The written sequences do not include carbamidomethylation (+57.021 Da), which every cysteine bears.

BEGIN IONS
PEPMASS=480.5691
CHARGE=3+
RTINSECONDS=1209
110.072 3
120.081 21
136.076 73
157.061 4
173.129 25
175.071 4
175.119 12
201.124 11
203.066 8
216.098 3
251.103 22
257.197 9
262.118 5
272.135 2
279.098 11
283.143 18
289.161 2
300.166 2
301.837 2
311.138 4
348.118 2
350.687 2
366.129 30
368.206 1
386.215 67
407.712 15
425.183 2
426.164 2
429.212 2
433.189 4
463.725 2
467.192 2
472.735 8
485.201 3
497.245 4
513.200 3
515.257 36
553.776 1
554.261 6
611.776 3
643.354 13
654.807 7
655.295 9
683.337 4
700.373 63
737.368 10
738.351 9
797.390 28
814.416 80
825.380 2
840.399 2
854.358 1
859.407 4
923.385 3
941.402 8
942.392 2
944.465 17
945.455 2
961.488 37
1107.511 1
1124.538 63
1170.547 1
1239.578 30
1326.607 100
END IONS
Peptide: ISDYFNGKEPNR
Estimated confidence: 99%
PTMs: none
Monoisotopic mass: 1438.6841 Da
Mass error: +1.0 ppm
Bond coverage: 10 of 11
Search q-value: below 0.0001
Protein: Heat shock protein 70 (SMACR_08900, A0A8S8ZGZ7)
Position in protein: 348-359
Species: Sordaria macrospora
Neutral mass: 1438.685 Da
Fragment annotation: 120.081 (immonium F), 136.076 (immonium Y), 173.129 (a2), 175.071 (SD-CO internal), 175.119 (y1), 201.124 (b2), 203.066 (SD internal), 251.103 (DY-CO internal), 262.118 (FN internal), 272.135 (y2-NH3), 279.098 (DY internal), 283.143 (YF-CO internal), 289.161 (y2), 300.166 (NGK internal), 311.138 (YF internal), 348.118 (SDY-H2O internal), 350.687 (y6++), 366.129 (SDY internal), 368.206 (y3-H2O), 386.215 (y3), 407.712 (y7++), 425.183 (YFN internal), 426.164 (DYF internal), 429.212 (NGKE internal), 472.735 (y8-NH3++), 497.245 (y4-H2O), 513.200 (SDYF internal), 515.257 (y4), 553.776 (y9-H2O++), 554.261 (y9-NH3++), 611.776 (y10-NH3++), 643.354 (y5), 654.807 (y11-H2O++), 655.295 (y11-NH3++), 700.373 (y6), 797.390 (y7-NH3), 814.416 (y7), 944.465 (y8-NH3), 961.488 (y8), 1239.578 (y10), 1326.607 (y11)

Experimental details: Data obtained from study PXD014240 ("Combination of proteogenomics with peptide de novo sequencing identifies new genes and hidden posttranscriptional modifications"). Source organism: Sordaria macrospora. Experimental condition: strain: R19027 (wild type); genotype: wild type; genome: PRJNA391581; material: mycelium; time: 7 days; medium: BMM liquid medium; method: trypsin digestion, pH 8. Digestion protease: trypsin.